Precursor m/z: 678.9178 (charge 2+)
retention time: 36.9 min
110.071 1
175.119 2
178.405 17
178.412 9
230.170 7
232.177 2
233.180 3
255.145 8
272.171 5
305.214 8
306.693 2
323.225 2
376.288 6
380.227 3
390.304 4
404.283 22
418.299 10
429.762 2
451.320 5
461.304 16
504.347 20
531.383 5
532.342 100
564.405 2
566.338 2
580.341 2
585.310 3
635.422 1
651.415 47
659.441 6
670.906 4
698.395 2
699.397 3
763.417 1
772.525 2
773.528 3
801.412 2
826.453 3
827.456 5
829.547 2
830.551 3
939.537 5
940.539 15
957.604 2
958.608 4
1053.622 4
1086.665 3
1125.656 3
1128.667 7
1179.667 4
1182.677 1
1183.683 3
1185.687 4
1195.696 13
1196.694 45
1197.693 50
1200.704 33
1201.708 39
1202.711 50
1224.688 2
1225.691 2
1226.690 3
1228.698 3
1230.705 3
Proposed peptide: [TMTpro]-LLQLGQQPR
Reliability: 90%
Monoisotopic mass: 1355.8210 Da | Mass error: +0.1 ppm | Matched intensity: 11% | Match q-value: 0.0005 | Source protein: Plakophilin-3 (PKP3, Q9Y446) | Position in protein: 54-62 | Neutral mass: 1355.821 Da | Order taken from the database: none
Ions assigned:
110.071 1 "?"
175.119 2 "y1"
178.405 17 "?"
178.412 9 "?"
230.170 7 "?"
232.177 2 "?"
233.180 3 "?"
255.145 8 "y2-NH3"
272.171 5 "y2"
305.214 8 "tag ion"
306.693 2 "?"
323.225 2 "?"
376.288 6 "?"
380.227 3 "?"
390.304 4 "a1"
404.283 22 "?"
418.299 10 "b1"
429.762 2 "?"
451.320 5 "?"
461.304 16 "?"
504.347 20 "?"
531.383 5 "b2"
532.342 100 "?"
564.405 2 "?"
566.338 2 "?"
580.341 2 "?"
585.310 3 "y5"
635.422 1 "?"
651.415 47 "?"
659.441 6 "b3"
670.906 4 "?"
698.395 2 "y6"
699.397 3 "?"
763.417 1 "?"
772.525 2 "b4"
773.528 3 "?"
801.412 2 "?"
826.453 3 "y7"
827.456 5 "?"
829.547 2 "b5"
830.551 3 "?"
939.537 5 "y8"
940.539 15 "?"
957.604 2 "b6"
958.608 4 "?"
1053.622 4 "?"
1086.665 3 "?"
1125.656 3 "?"
1128.667 7 "?"
1179.667 4 "?"
1182.677 1 "?"
1183.683 3 "?"
1185.687 4 "?"
1195.696 13 "?"
1196.694 45 "?"
1197.693 50 "?"
1200.704 33 "?"
1201.708 39 "?"
1202.711 50 "?"
1224.688 2 "?"
1225.691 2 "?"
1226.690 3 "?"
1228.698 3 "?"
1230.705 3 "?"

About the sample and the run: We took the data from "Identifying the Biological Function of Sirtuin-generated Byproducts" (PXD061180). Species of origin: Homo sapiens. The sample: strain: HCT116; material: cell lysate; extract: soluble fraction after 48-58 °C heat gradient; multiplexed treatments: water control, O-acetyl-ADP-ribose, ADP-ribose, nicotinamide, NAD, AMP (1 mM each). Proteolysis: trypsin. Tandem mass spectra were obtained on Orbitrap Fusion Lumos by means of HCD fragmentation.